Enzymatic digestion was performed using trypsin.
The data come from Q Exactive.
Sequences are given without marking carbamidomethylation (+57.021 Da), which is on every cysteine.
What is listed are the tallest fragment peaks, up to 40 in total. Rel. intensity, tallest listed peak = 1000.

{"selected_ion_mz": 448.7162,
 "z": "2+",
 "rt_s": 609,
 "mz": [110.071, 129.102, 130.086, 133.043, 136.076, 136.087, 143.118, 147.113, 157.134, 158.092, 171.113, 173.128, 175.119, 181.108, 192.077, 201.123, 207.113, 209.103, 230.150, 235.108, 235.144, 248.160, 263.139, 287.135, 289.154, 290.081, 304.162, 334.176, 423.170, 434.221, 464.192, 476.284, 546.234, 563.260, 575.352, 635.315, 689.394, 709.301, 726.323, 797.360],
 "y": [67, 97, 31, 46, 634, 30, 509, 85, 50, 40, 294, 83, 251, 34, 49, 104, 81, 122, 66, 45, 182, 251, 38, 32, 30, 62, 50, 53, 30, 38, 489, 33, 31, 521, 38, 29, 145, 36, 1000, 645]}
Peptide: VAYVCER
Confidence: 99%
Modified residues: only the fixed ones | Calculated mass: 895.4222 Da | Precursor error: -4.8 ppm | Cleavages seen: 6 of 6 | Order taken from the database: none
Peak annotations: [(133.043, "C(cam) immonium"), (136.076, "Y immonium"), (143.118, "a2"), (158.092, "y1-17"), (171.113, "b2"), (175.119, "y1"), (207.113, "int. AY-28"), (235.108, "int. AY"), (235.144, "int. YV-28"), (263.139, "int. YV"), (287.135, "y2-17"), (290.081, "int. CE"), (304.162, "y2"), (334.176, "b3"), (423.170, "int. YVC"), (464.192, "y3"), (546.234, "y4-17"), (563.260, "y4"), (709.301, "y5-17"), (726.323, "y5"), (797.360, "y6")]